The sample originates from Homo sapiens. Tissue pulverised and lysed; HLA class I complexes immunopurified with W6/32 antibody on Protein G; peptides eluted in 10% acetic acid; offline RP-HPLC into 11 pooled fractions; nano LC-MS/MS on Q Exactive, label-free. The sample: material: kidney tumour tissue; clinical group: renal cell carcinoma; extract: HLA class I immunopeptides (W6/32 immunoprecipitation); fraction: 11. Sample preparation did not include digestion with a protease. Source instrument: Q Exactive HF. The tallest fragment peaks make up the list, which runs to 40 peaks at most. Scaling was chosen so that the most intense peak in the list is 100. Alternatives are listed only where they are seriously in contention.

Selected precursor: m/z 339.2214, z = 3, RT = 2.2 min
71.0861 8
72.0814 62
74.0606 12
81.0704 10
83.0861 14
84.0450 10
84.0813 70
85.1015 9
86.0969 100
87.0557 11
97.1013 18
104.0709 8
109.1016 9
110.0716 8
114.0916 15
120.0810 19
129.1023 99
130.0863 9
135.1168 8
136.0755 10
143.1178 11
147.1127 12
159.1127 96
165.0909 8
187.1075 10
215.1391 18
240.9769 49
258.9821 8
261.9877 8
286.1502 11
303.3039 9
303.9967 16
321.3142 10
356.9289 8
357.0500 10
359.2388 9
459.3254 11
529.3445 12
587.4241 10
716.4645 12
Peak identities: 72.0814 = imm(V) | 74.0606 = y1++ | 84.0450 = imm(E-H2O) | 84.0813 = imm(K-NH3) | 86.0969 = imm(L/I) | 129.1023 = y1-H2O | 130.0863 = y1-NH3 | 147.1127 = y1 | 159.1127 = a2 | 187.1075 = b2 | 459.3254 = y4 | 587.4241 = y5 | 716.4645 = y6
Matches:
* SVIEKLAKK (prob. 99%)
Modifications: none; Molecular formula: C46H86N12O13; Calculated mass: 1014.6437 Da; Error: -1.3 ppm; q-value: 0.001; Protein's organism: Homo sapiens; Order not fixed by the main ion series: S1-V2, L6-K8